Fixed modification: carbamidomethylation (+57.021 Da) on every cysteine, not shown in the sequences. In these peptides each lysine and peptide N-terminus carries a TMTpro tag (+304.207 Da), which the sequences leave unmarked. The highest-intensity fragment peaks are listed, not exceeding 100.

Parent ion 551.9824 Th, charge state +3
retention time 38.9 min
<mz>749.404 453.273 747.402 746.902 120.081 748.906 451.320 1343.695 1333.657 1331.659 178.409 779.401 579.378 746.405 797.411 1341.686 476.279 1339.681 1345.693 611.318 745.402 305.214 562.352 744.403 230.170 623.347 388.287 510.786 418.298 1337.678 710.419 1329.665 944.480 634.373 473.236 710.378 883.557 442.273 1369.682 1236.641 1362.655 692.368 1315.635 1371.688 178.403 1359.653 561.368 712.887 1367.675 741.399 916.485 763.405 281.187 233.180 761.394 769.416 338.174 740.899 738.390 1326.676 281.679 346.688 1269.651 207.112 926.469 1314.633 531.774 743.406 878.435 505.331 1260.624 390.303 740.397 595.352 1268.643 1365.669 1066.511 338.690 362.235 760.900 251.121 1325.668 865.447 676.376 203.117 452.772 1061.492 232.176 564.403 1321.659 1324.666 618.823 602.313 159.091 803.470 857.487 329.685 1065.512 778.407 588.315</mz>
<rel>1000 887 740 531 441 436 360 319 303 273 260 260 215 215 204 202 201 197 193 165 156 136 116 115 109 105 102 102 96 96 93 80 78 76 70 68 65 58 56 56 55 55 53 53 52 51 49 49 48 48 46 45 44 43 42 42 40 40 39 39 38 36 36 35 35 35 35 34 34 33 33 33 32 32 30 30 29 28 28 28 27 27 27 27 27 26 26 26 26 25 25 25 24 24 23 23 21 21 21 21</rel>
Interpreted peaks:
m/z 451.32: y1+
m/z 564.40: y2+
m/z 883.56: y5+
m/z 510.79: y6++
m/z 1236.64: y8+
m/z 618.82: y8++
m/z 418.30: b1+
m/z 505.33: b2+
m/z 634.37: b3+
m/z 390.30: a1+
m/z 305.21: whole tag
Assignment: LSEDYGVLK, carrying a sodium ion in place of a proton (+21.982 Da) at an undetermined site
Posterior probability: 40%

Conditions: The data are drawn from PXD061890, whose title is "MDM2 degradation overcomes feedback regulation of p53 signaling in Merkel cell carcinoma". organism=Homo sapiens. The protease used was trypsin. The instrument in this experiment was Orbitrap Fusion Lumos; ions were fragmented by HCD.